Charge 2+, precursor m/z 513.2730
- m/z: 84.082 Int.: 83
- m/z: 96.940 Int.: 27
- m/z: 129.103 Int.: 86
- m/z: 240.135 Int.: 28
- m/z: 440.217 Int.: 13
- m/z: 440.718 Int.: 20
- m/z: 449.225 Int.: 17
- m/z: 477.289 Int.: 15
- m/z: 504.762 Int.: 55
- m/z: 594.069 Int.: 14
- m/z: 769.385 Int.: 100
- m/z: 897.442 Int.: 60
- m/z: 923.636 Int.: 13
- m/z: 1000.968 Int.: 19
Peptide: no peptide assigned

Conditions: Source organism: Homo sapiens. These spectra were measured on Q Exactive.